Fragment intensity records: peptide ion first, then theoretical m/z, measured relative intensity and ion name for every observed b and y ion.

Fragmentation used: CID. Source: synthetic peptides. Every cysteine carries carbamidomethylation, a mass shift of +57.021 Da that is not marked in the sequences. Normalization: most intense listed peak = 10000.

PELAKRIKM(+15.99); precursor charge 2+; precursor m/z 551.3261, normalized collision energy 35
• 227.103:540 "b2"
• 294.148:135 "y2"
• 340.187:676 "b3"
• 404.756:270 "b7²⁺"
• 407.232:270 "y3"
• 411.224:811 "b4"
• 438.278:2297 "y7²⁺"
• 468.803:10000 "b8²⁺"
• 502.800:3108 "y8²⁺"
• 539.319:811 "b5"
• 563.333:676 "y4"
• 691.428:1216 "y5"
• 762.465:1487 "y6"
• 808.504:405 "b7"
• 875.549:946 "y7"
• 936.599:676 "b8"
• 1004.592:405 "y8"

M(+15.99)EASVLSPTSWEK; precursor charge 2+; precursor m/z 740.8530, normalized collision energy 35
• 276.155:200 "y2"
• 277.085:1300 "b2"
• 348.122:2800 "b3"
• 435.154:900 "b4"
• 462.235:500 "y3"
• 534.223:1000 "b5"
• 549.267:600 "y4"
• 602.814:200 "y11²⁺"
• 647.307:2200 "b6"
• 650.314:200 "y5"
• 747.367:3101 "y6"
• 834.399:10000 "y7"
• 932.439:200 "b9"
• 947.483:8599 "y8"
• 1019.471:200 "b10"
• 1046.552:2200 "y9"
• 1133.584:3501 "y10"
• 1204.621:1600 "y11"
• 1205.551:1300 "b11"
• 1334.593:400 "b12"

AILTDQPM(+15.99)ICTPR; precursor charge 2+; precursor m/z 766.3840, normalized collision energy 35
• 272.172:816 "y2"
• 298.213:714 "b3"
• 373.219:1224 "y3"
• 399.260:714 "b4"
• 445.715:204 "y7²⁺"
• 509.744:510 "y8²⁺"
• 514.287:919 "b5"
• 533.250:2449 "y4"
• 567.258:102 "y9²⁺"
• 617.781:1938 "y10²⁺"
• 642.346:2754 "b6"
• 646.334:919 "y5"
• 674.323:5610 "y11²⁺"
• 730.865:612 "y12²⁺"
• 739.398:2142 "b7"
• 793.370:408 "y6"
• 886.434:408 "b8"
• 890.422:10000 "y7"
• 999.518:1428 "b9"
• 1018.481:2245 "y8"
• 1133.508:1735 "y9"
• 1159.549:1122 "b10"
• 1234.555:1327 "y10"
• 1260.596:1021 "b11"
• 1347.640:306 "y11"
• 1357.649:204 "b12"

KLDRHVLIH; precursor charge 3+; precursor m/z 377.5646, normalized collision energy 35
• 156.077:3301 "y1"
• 241.160:200 "y4²⁺"
• 257.161:100 "b4²⁺"
• 269.161:600 "y2"
• 309.690:600 "y5²⁺"
• 325.690:400 "b5²⁺"
• 357.213:800 "b3"
• 382.245:700 "y3"
• 387.740:1899 "y6²⁺"
• 431.767:1200 "b7²⁺"
• 445.254:3301 "y7²⁺"
• 481.313:600 "y4"
• 488.309:3701 "b8²⁺"
• 501.796:10000 "y8²⁺"
• 513.314:100 "b4"
• 618.372:200 "y5"

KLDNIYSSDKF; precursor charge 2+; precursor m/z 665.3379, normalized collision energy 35
• 242.186:800 "b2"
• 294.181:1400 "y2"
• 357.213:1600 "b3"
• 409.208:3000 "y3"
• 417.721:200 "b7²⁺"
• 461.237:200 "b8²⁺"
• 471.256:400 "b4"
• 487.235:300 "y8²⁺"
• 496.240:1000 "y4"
• 518.751:200 "b9²⁺"
• 582.798:10000 "b10²⁺"
• 583.272:6401 "y5"
• 584.340:4199 "b5"
• 601.290:500 "y10²⁺"
• 746.336:4199 "y6"
• 747.404:5498 "b6"
• 834.436:2100 "b7"
• 859.420:1000 "y7"
• 921.468:3000 "b8"
• 973.463:3401 "y8"
• 1036.495:9102 "b9"
• 1088.490:3301 "y9"
• 1164.589:1700 "b10"
• 1201.573:2900 "y10"

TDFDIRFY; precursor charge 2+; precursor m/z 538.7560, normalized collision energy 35
• 182.081:2200 "y1"
• 217.082:3501 "b2"
• 329.150:2200 "y2"
• 357.184:200 "y5²⁺"
• 364.150:1200 "b3"
• 374.685:200 "b6²⁺"
• 430.719:2600 "y6²⁺"
• 448.219:2400 "b7²⁺"
• 479.177:1801 "b4"
• 485.251:4199 "y3"
• 592.261:1400 "b5"
• 598.335:2900 "y4"
• 713.362:3899 "y5"
• 748.362:2400 "b6"
• 860.430:10000 "y6"
• 895.431:3301 "b7"
• 975.457:300 "y7"

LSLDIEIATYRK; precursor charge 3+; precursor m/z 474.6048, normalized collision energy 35
• 201.123:800 "b2"
• 376.227:200 "y6²⁺"
• 440.748:100 "y7²⁺"
• 497.290:300 "y8²⁺"
• 554.803:1000 "y9²⁺"
• 611.346:10000 "y10²⁺"
• 638.362:100 "y5"
• 654.862:6899 "y11²⁺"

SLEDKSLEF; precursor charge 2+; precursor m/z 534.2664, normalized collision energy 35
• 166.086:3201 "y1"
• 201.123:3201 "b2"
• 295.129:900 "y2"
• 312.174:100 "y5²⁺"
• 330.166:900 "b3"
• 330.664:100 "b6²⁺"
• 369.687:100 "y6²⁺"
• 387.206:300 "b7²⁺"
• 408.213:200 "y3"
• 434.208:700 "y7²⁺"
• 445.193:400 "b4"
• 451.727:3000 "b8²⁺"
• 490.750:400 "y8²⁺"
• 495.245:500 "y4"
• 573.288:700 "b5"
• 623.340:500 "y5"
• 660.320:400 "b6"
• 738.367:2700 "y6"
• 773.404:2800 "b7"
• 867.409:9902 "y7"
• 902.447:10000 "b8"

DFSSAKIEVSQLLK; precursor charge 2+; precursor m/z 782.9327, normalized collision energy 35
• 260.197:600 "y2"
• 263.103:600 "b2"
• 350.135:400 "b3"
• 373.281:1000 "y3"
• 375.195:300 "b7²⁺"
• 408.745:200 "y7²⁺"
• 437.167:200 "b4"
• 439.716:300 "b8²⁺"
• 465.287:100 "y8²⁺"
• 489.251:600 "b9²⁺"
• 501.340:600 "y4"
• 508.204:1400 "b5"
• 529.334:1100 "y9²⁺"
• 532.767:700 "b10²⁺"
• 564.853:700 "y10²⁺"
• 588.372:3401 "y5"
• 596.796:700 "b11²⁺"
• 608.369:1400 "y11²⁺"
• 636.299:1000 "b6"
• 651.885:4800 "y12²⁺"
• 653.338:1899 "b12²⁺"
• 687.440:3401 "y6"
• 709.880:800 "b13²⁺"
• 725.419:8701 "y13²⁺"
• 749.383:3401 "b7"
• 816.483:7202 "y7"
• 878.425:1899 "b8"
• 929.567:10000 "y8"
• 977.494:2000 "b9"
• 1057.662:5200 "y9"
• 1064.526:900 "b10"
• 1128.699:1700 "y10"
• 1192.584:2300 "b11"
• 1215.731:900 "y11"
• 1302.763:800 "y12"
• 1305.668:2000 "b12"
• 1418.753:1899 "b13"

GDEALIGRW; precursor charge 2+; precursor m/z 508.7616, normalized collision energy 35
• 173.056:100 "b2"
• 205.097:1600 "y1"
• 302.098:700 "b3"
• 361.198:600 "y2"
• 373.135:1500 "b4"
• 406.717:800 "b8²⁺"
• 418.220:5898 "y3"
• 422.737:200 "y7²⁺"
• 480.251:10000 "y8²⁺"
• 486.219:5200 "b5"
• 531.304:5200 "y4"
• 599.304:3401 "b6"
• 644.388:2500 "y5"
• 656.325:200 "b7"
• 715.425:1100 "y6"
• 812.426:3101 "b8"

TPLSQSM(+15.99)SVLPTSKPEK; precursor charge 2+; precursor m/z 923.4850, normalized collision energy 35
• 312.192:227 "b3"
• 373.208:2273 "y3"
• 501.303:682 "y4"
• 527.282:909 "b5"
• 588.335:682 "y5"
• 614.314:227 "b6"
• 660.347:454 "y12²⁺"
• 689.383:682 "y6"
• 724.377:454 "y13²⁺"
• 737.385:227 "b14²⁺"
• 761.350:227 "b7"
• 767.893:1818 "y14²⁺"
• 785.911:227 "b15²⁺"
• 786.436:10000 "y7"
• 824.435:1364 "y15²⁺"
• 848.382:454 "b8"
• 850.432:682 "b16²⁺"
• 872.961:1136 "y16²⁺"
• 899.520:3635 "y8"
• 947.450:909 "b9"
• 998.588:909 "y9"
• 1060.534:2500 "b10"
• 1085.620:1364 "y10"
• 1232.656:909 "y11"
• 1319.688:1364 "y12"
• 1345.667:227 "b13"
• 1447.746:227 "y13"
• 1473.762:1818 "b14"
• 1534.778:682 "y14"

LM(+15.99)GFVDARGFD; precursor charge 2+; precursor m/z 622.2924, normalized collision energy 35
• 261.127:1300 "b2"
• 281.113:100 "y2"
• 318.148:700 "b3"
• 338.135:300 "y3"
• 453.729:300 "b8²⁺"
• 465.217:1500 "b4"
• 482.239:300 "b9²⁺"
• 492.233:700 "y9²⁺"
• 494.236:600 "y4"
• 555.774:3701 "b10²⁺"
• 564.285:1400 "b5"
• 565.273:4299 "y5"
• 679.312:1400 "b6"
• 680.300:4399 "y6"
• 750.349:200 "b7"
• 779.368:4500 "y7"
• 906.450:600 "b8"
• 926.437:900 "y8"
• 963.472:300 "b9"
• 983.458:10000 "y9"
• 1130.494:200 "y10"